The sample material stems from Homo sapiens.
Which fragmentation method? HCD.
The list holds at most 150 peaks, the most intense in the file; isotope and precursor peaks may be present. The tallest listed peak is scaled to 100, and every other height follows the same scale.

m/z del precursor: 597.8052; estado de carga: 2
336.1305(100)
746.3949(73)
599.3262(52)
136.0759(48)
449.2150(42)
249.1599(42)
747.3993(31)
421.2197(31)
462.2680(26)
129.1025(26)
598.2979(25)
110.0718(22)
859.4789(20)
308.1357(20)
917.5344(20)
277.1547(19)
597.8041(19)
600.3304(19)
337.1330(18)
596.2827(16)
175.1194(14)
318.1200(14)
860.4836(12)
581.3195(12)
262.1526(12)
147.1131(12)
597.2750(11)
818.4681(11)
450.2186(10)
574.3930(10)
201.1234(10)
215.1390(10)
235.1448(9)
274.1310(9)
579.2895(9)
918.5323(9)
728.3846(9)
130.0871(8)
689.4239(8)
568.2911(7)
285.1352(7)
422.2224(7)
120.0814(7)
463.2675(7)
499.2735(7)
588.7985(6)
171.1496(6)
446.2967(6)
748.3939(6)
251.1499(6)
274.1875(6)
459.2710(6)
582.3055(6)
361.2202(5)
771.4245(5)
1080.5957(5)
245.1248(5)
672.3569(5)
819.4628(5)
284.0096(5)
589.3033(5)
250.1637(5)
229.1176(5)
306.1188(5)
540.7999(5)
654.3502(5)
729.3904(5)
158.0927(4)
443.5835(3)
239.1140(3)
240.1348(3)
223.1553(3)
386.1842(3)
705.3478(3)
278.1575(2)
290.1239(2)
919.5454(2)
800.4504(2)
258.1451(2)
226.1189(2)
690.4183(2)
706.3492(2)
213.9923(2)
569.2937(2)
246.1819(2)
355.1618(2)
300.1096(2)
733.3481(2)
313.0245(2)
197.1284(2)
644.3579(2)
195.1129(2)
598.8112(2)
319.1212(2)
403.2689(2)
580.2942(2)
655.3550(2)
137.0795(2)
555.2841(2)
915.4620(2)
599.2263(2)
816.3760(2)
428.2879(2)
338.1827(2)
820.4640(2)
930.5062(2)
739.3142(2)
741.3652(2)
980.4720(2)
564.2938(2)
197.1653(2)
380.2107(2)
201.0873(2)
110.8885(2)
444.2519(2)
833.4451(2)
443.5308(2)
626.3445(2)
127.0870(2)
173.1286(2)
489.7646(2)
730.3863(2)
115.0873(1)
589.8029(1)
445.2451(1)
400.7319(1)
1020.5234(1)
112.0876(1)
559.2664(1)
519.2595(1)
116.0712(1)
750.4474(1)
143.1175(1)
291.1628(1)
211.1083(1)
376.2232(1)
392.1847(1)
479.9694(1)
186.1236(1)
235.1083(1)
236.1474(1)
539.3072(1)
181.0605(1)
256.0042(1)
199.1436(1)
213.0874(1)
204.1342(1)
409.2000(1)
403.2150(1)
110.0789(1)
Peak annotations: 110.0718 immonium H, 112.0876 immonium R-NH3, 120.0814 immonium F, 158.0927 y1-NH3, 173.1286 int. TV-CO, 175.1194 y1, 181.0605 b2-H2O, 201.1234 int. TV, 223.1553 int. HL-CO, 239.1140 int. HT, 245.1248 y2-NH3, 251.1499 int. HL, 262.1526 y2, 285.1352 int. FH, 291.1628 y5-H2O 2+, 308.1357 a3, 318.1200 b3-H2O, 319.1212 b3-H2O M+1, 336.1305 b3, 337.1330 b3 M+1, 338.1827 int. SHL, 361.2202 y3, 386.1842 int. FHT, 421.2197 a4, 422.2224 a4 M+1, 445.2451 y4-NH3, 449.2150 b4, 450.2186 b4 M+1, 462.2680 y4, 463.2675 y4 M+1, 489.7646 y8-H2O 2+, 581.3195 y5-H2O, 582.3055 y5-NH3, 588.7985 prec-H2O 2+, 589.3033 prec-H2O 2+ M+1, 589.8029 prec-H2O 2+ M+2, 597.8041 prec 2+, 705.3478 a6, 706.3492 a6 M+1, 728.3846 y6-H2O, 729.3904 y6-H2O M+1, 733.3481 b6, 746.3949 y6, 747.3993 y6 M+1, 816.3760 b7-H2O, 859.4789 y7, 860.4836 y7 M+1
Peptide call: (-17.03)-QSHLFHTVSR
Probability correct: 0.99
PTMs: cyclisation to pyroglutamate on the N-terminus
Molecular formula: C53H79N17O15
Mass error: +1.4 ppm
Share of listed intensity explained: 51%
Bond coverage: 6 of 9
Protein: Carbohydrate sulfotransferase 9 (CHST9, Q7L1S5)
Species: Homo sapiens
Neutral mass: 1193.596 Da